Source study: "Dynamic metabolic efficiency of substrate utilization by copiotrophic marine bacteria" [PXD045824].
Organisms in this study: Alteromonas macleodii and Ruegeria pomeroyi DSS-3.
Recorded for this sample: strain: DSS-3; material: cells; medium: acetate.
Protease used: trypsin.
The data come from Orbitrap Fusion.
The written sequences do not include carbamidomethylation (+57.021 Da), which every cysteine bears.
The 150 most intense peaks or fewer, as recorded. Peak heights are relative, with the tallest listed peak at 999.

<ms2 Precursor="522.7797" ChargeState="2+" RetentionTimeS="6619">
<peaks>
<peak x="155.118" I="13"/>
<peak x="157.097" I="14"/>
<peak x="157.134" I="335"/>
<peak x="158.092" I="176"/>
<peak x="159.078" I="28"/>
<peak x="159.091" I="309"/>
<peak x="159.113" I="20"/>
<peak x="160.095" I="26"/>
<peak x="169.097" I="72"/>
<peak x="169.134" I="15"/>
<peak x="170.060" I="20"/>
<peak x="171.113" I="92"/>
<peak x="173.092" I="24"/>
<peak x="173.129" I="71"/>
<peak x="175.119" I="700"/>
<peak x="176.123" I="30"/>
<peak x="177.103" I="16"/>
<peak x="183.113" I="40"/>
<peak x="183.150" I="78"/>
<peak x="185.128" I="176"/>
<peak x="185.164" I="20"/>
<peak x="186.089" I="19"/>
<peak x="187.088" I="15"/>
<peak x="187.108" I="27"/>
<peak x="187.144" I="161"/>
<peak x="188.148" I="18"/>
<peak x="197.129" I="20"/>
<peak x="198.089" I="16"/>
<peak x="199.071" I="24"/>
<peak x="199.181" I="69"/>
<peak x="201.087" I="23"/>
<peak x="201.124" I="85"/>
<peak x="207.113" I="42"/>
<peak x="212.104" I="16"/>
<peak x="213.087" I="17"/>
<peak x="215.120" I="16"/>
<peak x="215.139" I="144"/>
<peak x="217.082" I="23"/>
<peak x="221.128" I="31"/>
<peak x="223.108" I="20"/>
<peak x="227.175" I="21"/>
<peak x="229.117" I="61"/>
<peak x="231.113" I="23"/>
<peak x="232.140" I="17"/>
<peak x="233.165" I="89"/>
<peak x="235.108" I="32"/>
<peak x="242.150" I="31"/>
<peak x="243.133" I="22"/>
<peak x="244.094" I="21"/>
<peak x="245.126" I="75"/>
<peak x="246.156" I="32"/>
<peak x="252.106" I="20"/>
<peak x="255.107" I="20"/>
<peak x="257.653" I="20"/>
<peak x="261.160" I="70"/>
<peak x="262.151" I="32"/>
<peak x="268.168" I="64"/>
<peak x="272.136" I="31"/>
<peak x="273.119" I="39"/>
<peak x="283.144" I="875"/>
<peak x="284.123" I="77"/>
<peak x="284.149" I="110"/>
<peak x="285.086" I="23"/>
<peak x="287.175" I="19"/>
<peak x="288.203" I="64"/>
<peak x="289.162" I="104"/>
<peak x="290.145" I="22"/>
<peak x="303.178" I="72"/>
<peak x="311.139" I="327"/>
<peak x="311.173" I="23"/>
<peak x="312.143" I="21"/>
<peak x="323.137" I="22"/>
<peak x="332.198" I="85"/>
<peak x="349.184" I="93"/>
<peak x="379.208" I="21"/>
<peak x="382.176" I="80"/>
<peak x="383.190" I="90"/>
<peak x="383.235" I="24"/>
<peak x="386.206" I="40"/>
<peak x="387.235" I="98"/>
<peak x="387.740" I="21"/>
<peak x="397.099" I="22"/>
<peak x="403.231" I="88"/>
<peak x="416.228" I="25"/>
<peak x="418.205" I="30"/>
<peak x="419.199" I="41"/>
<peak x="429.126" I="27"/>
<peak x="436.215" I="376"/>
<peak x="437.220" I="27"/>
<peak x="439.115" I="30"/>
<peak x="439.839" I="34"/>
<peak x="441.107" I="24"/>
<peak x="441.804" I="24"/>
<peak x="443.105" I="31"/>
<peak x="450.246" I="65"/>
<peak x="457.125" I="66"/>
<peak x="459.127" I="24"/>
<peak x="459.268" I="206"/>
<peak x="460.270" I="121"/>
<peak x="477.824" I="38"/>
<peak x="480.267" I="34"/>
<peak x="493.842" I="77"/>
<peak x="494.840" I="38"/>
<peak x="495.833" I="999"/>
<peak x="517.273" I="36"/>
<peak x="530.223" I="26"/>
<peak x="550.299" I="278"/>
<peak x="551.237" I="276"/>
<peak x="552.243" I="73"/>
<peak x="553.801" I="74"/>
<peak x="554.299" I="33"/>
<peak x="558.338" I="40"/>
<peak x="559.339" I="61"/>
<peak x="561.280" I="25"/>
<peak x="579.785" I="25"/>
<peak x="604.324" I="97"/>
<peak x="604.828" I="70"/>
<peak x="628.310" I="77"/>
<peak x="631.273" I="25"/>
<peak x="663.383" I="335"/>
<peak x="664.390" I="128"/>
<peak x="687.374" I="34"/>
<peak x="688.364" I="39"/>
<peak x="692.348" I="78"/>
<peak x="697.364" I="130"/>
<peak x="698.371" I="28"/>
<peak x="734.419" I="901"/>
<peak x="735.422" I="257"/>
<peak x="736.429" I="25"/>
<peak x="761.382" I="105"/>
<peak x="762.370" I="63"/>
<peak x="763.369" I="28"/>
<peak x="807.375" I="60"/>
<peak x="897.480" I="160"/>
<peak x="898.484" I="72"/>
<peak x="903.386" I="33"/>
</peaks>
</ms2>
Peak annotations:
175.119 → y1
290.145 → y2
403.231 → y3
550.299 → y4
663.383 → y5
332.198 → y5++
734.419 → y6
897.480 → y7
311.139 → b2
382.176 → b3
158.092 → y1-NH3
272.136 → y2-H2O
273.119 → y2-NH3
386.206 → y3-NH3
283.144 → a2
176.123 → y1 isotope
284.149 → a2 isotope
312.143 → b2 isotope
664.390 → y5 isotope
735.422 → y6 isotope
736.429 → y6 2nd isotope
898.484 → y7 isotope
Interpretation: FYALFLDR
Conf.: 0.99
Mods: none | Chemical formula: C52H73N11O12 | Theoretical neutral mass: 1043.5440 Da | Mass error: +0.8 ppm | Explained intensity: 39% | From protein: CAIB/BAIF family protein (SPO3647, Q5LMB6) | Precursor neutral mass: 1043.545 Da | Order taken from the database: none
Likely co-fragmented peptide: TPADYTLLEVGLGGR (3+), giving y2 232.140, y3 289.162, y5 459.268, y6 558.338, y7 687.374, b7 762.370